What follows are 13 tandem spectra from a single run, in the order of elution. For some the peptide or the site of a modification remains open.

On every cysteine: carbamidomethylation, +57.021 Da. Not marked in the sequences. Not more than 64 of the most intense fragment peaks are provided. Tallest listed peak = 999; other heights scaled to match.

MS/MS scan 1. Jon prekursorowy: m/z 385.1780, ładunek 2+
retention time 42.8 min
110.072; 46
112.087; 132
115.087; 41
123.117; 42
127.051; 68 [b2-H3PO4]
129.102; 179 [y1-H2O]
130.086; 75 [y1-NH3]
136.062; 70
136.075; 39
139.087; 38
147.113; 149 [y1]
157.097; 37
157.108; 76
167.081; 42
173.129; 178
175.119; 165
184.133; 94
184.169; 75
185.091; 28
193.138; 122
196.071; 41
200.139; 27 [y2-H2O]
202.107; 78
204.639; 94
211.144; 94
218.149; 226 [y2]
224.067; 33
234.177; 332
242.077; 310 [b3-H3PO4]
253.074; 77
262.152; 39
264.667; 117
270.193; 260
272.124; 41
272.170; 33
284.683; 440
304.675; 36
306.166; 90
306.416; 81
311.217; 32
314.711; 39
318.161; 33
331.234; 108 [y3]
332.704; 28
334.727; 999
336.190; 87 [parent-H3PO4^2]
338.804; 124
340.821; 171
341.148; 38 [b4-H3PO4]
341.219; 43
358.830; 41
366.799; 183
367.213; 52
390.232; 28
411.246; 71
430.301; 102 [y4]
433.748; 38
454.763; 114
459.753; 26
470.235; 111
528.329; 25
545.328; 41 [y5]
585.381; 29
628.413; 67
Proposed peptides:
1. S[+79.9663]GDVLAK 0.99
Cleavages seen: 5 of 6
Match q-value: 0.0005
Stretches of unproven order: S1-G2

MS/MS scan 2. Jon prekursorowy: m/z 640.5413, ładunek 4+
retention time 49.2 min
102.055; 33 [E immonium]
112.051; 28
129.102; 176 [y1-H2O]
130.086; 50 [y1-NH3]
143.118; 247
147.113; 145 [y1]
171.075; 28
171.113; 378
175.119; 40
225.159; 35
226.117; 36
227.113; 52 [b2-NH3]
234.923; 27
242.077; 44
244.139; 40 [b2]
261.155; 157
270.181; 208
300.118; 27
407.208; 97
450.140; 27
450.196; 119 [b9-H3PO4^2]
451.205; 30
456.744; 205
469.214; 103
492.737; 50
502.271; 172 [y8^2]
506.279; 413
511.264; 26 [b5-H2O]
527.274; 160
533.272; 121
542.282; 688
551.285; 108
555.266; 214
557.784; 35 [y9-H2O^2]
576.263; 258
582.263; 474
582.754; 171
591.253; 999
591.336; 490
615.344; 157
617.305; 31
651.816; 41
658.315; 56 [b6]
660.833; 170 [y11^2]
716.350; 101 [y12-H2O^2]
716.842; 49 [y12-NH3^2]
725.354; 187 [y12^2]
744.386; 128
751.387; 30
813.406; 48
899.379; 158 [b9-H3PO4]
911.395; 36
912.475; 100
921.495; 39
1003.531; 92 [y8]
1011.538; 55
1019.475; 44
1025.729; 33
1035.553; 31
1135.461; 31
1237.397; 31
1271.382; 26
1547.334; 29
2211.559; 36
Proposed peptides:
1. SRPTSEGS[+79.9663]DIESTEPQKQCSKK 0.80
2. SRPT[+79.9663]SEGSDIESTEPQKQCSKK 0.05
Protein match: La-related protein 7 (LARP7, Q4G0J3)
Taxon: Homo sapiens

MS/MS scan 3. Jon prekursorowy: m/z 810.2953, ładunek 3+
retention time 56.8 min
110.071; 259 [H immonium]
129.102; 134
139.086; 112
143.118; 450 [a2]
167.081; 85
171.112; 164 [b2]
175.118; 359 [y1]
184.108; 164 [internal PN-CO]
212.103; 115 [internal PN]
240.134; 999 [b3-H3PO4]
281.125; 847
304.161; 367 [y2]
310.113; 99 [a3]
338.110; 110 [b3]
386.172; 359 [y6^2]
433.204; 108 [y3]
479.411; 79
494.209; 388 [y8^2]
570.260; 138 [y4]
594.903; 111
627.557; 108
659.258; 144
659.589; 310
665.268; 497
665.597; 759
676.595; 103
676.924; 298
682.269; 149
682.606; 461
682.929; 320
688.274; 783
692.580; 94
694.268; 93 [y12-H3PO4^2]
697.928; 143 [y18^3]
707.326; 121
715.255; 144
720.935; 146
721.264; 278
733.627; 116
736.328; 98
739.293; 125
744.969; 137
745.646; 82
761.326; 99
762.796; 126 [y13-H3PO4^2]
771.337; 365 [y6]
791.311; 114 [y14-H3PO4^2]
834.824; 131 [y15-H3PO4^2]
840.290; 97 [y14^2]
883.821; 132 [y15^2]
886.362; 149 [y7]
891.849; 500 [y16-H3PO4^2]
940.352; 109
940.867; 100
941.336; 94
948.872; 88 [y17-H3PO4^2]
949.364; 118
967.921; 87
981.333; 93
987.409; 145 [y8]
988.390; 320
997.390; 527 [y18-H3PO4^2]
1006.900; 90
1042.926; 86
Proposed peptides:
1. GLS[+79.9663]PNNSGHDS[+79.9663]TDTDSNHEER 0.75
2. GLS[+79.9663]PNNSGHDST[+79.9663]DTDSNHEER 0.25
Protein match: Zinc finger protein Aiolos (IKZF3, Q9UKT9)
Taxon: Homo sapiens

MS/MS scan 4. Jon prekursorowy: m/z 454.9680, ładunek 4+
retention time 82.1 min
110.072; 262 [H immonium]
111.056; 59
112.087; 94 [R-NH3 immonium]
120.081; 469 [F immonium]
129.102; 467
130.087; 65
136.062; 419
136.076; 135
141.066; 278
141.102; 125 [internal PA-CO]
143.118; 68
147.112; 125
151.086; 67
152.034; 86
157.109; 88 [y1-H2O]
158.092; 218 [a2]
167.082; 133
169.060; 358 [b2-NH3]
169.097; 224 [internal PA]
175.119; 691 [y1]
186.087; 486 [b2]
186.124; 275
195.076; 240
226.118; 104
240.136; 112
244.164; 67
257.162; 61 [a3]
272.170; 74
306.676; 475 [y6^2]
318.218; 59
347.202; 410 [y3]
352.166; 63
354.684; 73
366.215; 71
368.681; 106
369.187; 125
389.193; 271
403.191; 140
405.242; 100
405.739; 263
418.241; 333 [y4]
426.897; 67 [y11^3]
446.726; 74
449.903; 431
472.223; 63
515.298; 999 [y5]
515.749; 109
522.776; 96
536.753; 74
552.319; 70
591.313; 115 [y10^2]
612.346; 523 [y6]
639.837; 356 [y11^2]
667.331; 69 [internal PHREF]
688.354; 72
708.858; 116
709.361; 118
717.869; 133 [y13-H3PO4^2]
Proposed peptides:
1. ANVSS[+79.9663]PHREFPPATAR 0.75
2. ANVS[+79.9663]SPHREFPPATAR 0.20
Protein match: Proteasome inhibitor PI31 subunit (PSMF1, Q92530)
Taxon: Homo sapiens

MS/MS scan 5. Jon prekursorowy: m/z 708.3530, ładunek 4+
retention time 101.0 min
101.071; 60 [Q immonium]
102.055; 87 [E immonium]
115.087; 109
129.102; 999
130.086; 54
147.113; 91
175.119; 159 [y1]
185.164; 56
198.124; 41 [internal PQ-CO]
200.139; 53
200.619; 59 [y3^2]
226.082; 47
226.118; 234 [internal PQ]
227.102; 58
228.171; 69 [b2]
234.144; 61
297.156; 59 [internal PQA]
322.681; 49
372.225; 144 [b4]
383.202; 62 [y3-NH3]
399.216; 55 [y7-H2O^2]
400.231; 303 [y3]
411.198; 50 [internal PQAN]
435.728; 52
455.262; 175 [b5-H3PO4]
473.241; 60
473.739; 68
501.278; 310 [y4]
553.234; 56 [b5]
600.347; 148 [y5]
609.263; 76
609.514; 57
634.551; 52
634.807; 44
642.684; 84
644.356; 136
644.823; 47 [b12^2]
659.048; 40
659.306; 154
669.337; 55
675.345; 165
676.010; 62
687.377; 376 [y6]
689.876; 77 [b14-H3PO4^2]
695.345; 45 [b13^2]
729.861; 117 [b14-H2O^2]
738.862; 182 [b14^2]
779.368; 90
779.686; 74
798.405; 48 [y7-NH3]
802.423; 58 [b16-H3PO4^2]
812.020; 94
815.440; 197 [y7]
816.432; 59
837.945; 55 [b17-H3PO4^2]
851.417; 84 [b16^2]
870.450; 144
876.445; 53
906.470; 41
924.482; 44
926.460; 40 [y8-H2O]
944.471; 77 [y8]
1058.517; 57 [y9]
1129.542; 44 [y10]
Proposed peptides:
1. VKSGT[+79.9663]PPRQGSITSPQANEQSVTPQR 0.85
2. VKS[+79.9663]GTPPRQGSITSPQANEQSVTPQR 0.10
Cleavages seen: 15 of 25
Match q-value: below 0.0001
Protein match: Serine/arginine repetitive matrix protein 2 (SRRM2, Q9UQ35)
Taxon: Homo sapiens
Stretches of unproven order: V1-K2, S3-G4, P6-I12, P15-Q16, P24-Q25

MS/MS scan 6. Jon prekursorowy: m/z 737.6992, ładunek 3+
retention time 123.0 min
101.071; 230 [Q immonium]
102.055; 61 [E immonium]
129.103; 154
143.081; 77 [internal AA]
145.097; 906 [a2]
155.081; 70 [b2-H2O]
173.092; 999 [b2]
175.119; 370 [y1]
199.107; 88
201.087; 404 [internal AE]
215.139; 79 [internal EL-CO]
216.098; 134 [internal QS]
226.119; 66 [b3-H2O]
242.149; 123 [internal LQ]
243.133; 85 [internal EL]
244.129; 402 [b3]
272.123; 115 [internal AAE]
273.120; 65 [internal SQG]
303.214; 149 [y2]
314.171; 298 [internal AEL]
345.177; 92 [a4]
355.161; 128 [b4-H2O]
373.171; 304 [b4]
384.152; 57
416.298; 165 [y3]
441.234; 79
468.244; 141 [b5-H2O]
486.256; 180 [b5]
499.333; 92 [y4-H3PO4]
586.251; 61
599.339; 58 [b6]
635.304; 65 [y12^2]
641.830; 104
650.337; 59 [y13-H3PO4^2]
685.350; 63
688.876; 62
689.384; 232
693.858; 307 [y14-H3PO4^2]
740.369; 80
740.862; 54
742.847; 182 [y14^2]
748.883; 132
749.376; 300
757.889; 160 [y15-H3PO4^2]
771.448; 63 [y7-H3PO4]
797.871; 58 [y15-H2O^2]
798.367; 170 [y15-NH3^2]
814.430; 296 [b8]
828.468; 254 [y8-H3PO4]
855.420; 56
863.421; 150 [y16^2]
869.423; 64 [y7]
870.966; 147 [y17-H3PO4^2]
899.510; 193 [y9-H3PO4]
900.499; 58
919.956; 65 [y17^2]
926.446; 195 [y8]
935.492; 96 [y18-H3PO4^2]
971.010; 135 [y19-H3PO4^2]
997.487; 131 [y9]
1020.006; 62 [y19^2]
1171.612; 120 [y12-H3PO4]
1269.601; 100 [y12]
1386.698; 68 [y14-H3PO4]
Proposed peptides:
1. TAAELLQSQGSQAGGSQT[+79.9663]LKR 0.85
2. TAAELLQSQGSQAGGS[+79.9663]QTLKR 0.15
Cleavages seen: 14 of 20
Protein match: Septin-6 (SEPTIN6, Q14141)
Taxon: Homo sapiens
Stretches of unproven order: T1-A2, G10-Q12, G15-T18

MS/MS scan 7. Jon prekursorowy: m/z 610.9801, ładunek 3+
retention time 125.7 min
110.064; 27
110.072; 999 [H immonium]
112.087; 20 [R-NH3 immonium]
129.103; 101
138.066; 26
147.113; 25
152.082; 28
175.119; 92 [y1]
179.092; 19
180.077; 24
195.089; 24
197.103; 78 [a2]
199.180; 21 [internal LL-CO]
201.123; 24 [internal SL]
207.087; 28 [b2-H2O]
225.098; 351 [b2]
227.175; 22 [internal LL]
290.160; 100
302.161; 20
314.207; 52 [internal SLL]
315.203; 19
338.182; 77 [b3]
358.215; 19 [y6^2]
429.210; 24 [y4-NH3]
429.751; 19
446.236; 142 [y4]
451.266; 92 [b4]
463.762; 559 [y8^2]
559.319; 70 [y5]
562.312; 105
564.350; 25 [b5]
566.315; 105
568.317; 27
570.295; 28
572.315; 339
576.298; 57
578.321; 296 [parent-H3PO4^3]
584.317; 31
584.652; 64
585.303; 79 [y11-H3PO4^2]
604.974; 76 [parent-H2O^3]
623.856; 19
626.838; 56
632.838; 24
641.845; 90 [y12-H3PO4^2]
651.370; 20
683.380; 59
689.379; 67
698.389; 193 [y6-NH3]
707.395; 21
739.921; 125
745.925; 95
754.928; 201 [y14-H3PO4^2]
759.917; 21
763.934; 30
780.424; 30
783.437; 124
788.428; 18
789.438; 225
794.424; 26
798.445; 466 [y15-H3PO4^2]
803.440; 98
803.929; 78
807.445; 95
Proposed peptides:
1. HSLLLSSS[+79.9663]PNRIPSSR 0.60
2. HSLLLSS[+79.9663]SPNRIPSSR 0.30
3. HSLLLS[+79.9663]SSPNRIPSSR 0.10

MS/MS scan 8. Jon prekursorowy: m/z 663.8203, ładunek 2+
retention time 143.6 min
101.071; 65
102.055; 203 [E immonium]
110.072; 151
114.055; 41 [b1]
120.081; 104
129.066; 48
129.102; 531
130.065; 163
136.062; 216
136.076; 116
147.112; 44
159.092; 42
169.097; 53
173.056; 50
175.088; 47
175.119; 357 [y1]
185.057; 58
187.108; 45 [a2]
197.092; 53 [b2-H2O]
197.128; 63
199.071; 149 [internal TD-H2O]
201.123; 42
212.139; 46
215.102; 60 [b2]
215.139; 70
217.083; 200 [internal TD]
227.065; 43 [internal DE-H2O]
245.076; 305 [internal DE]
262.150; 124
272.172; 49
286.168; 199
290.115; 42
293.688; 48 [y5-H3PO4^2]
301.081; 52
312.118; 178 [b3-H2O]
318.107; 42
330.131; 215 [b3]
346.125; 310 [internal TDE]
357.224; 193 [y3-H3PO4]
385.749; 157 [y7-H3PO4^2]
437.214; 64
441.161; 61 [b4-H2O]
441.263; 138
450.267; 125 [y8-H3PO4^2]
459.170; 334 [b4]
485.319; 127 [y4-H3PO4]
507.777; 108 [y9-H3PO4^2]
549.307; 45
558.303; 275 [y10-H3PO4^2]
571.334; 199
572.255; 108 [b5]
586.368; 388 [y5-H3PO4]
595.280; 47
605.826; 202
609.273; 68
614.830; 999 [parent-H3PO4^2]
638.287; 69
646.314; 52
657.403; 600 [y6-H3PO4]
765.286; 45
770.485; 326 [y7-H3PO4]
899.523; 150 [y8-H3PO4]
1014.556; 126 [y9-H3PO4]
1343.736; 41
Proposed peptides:
1. [+42.0106]-ATDELATKLS[+79.9663]R 0.85
2. [+42.0106]-ATDELAT[+79.9663]KLSR 0.15
Cleavages seen: 6 of 10
Protein match: EF-hand domain-containing protein D2 (EFHD2, Q96C19)
Taxon: Homo sapiens
Stretches of unproven order: A6-S10

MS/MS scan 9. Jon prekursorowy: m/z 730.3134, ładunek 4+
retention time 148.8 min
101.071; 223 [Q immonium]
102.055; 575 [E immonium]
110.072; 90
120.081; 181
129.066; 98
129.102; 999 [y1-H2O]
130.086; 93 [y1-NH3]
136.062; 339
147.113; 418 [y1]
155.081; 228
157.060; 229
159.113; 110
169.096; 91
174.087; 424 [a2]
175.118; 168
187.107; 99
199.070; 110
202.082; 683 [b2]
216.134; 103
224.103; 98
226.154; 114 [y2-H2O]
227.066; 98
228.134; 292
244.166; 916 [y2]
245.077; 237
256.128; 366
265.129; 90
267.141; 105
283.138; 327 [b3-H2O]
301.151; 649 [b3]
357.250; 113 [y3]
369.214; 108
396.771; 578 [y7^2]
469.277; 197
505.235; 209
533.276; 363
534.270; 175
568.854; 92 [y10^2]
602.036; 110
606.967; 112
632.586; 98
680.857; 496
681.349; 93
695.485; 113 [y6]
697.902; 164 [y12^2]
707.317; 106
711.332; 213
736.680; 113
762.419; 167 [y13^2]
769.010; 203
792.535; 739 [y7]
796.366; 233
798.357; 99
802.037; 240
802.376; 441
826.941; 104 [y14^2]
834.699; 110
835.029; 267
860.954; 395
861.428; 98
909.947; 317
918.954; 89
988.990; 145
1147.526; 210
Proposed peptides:
1. NSVQSGES[+79.9663]DS[+79.9663]DEEEESKEPPIKLPK 0.35
2. NSVQS[+79.9663]GESDS[+79.9663]DEEEESKEPPIKLPK 0.30
3. NSVQS[+79.9663]GES[+79.9663]DSDEEEESKEPPIKLPK 0.30
Protein match: E3 ubiquitin-protein ligase MYCBP2 (MYCBP2, O75592)
Taxon: Homo sapiens

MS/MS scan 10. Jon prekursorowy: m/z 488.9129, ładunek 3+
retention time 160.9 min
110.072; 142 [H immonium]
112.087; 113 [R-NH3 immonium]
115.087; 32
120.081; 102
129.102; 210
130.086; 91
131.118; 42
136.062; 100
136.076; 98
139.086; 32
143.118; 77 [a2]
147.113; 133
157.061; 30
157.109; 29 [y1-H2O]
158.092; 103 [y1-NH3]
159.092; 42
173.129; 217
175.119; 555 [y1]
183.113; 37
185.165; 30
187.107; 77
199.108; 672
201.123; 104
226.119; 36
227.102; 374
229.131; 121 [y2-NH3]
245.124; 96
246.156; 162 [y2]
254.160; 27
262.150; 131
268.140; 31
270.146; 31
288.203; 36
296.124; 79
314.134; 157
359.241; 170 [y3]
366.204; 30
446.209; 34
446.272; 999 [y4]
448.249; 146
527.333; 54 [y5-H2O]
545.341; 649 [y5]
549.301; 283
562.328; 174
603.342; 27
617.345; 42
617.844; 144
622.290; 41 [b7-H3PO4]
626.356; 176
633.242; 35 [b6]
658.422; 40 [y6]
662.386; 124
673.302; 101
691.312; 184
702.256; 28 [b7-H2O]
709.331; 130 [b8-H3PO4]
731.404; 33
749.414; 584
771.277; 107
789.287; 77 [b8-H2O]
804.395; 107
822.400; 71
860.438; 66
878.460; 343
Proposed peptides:
1. GISHAS[+79.9663]SSIVSLAR 0.70
2. GIS[+79.9663]HASSSIVSLAR 0.20
Protein match: OTU domain-containing protein 7B (OTUD7B, Q6GQQ9)
Taxon: Homo sapiens

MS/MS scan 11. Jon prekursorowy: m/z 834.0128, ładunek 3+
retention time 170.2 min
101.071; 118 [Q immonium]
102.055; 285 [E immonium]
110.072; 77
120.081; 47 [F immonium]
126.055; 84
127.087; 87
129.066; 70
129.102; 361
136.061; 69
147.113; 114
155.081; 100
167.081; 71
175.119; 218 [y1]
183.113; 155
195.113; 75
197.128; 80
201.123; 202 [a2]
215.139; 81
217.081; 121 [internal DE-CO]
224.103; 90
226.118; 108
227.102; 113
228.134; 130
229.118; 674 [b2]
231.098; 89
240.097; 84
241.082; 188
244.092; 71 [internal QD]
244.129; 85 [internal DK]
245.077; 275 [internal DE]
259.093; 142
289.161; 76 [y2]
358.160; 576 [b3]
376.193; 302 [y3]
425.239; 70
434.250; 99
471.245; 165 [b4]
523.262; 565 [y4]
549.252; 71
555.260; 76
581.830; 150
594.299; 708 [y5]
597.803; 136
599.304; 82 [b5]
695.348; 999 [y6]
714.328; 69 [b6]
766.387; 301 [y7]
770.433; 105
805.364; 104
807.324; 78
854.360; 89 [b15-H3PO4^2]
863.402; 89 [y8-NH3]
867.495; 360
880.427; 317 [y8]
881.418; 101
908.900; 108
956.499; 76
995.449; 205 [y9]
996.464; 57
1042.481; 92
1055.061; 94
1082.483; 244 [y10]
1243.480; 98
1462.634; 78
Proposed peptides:
1. LDELQDKS[+79.9663]ES[+79.9663]LSDNATAFSNR 0.95
Cleavages seen: 15 of 20
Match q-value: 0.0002
Protein match: Vesicle-associated membrane protein 4 (VAMP4, O75379)
Taxon: Homo sapiens
Stretches of unproven order: L1-D2, K7-L11

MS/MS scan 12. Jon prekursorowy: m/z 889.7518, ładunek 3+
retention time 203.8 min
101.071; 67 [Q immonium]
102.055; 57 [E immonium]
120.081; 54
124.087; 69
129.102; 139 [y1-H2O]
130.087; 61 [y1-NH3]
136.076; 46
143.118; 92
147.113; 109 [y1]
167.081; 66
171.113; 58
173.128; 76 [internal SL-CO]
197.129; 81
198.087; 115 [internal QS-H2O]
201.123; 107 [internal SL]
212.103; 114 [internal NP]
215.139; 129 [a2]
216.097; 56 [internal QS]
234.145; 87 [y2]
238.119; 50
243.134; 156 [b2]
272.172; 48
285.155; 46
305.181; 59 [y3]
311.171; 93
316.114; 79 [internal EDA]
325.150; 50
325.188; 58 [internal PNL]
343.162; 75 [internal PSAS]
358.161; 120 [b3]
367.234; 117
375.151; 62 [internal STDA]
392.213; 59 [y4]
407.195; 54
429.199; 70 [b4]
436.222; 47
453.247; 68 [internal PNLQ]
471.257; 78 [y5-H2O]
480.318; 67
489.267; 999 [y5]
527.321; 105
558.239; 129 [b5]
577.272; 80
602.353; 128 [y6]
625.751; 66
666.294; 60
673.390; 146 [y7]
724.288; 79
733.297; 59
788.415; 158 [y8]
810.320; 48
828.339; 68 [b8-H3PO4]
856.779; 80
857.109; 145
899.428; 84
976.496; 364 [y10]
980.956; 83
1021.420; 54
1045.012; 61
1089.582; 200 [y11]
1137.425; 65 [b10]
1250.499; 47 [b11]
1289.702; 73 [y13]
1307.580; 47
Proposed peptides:
1. LEDAESS[+79.9663]NPNLQSLLSTDALPSASK 0.65
2. LEDAES[+79.9663]SNPNLQSLLSTDALPSASK 0.30
Protein match: Histone chaperone ASF1A (ASF1A, Q9Y294)
Taxon: Homo sapiens

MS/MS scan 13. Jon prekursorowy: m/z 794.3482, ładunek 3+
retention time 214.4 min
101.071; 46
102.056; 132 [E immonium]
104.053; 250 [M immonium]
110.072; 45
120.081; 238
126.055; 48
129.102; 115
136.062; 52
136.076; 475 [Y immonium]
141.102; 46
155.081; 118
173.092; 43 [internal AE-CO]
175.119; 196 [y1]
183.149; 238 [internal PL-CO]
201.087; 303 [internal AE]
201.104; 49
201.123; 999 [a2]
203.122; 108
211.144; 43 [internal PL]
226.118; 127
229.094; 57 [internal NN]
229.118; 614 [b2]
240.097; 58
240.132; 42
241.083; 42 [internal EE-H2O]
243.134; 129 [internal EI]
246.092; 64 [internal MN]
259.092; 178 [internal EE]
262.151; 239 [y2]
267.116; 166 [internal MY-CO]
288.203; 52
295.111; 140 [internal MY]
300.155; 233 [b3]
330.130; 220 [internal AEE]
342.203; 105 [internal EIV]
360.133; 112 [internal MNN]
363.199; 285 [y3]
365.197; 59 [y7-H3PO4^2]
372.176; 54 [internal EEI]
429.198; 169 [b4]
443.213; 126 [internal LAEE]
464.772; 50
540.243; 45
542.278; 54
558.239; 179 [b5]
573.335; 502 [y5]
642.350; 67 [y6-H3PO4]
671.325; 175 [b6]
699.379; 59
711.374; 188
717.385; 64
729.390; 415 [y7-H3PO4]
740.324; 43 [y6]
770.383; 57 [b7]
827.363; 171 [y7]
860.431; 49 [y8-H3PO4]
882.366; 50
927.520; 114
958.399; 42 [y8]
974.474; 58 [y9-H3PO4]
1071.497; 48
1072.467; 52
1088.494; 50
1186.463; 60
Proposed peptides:
1. DLAEEIVMYMNNMSS[+79.9663]PLTSR 0.98
Cleavages seen: 13 of 19
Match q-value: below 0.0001
Protein match: C-myc promoter-binding protein (DENND4A, Q7Z401)
Taxon: Homo sapiens
Stretches of unproven order: D1-L2, M8-N12, P16-L17

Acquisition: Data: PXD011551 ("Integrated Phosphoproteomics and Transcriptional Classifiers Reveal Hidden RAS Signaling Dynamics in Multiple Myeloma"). Sample organism: Homo sapiens. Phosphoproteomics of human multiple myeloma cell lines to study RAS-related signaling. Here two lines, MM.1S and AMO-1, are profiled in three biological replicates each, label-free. Conditions of this sample: health: multiple myeloma; strain: AMO-1; extract: phosphopeptide enrichment (Fe3+-IMAC). The digesting enzyme was trypsin. The instrument in this experiment was Q Exactive Plus; ions were fragmented by HCD.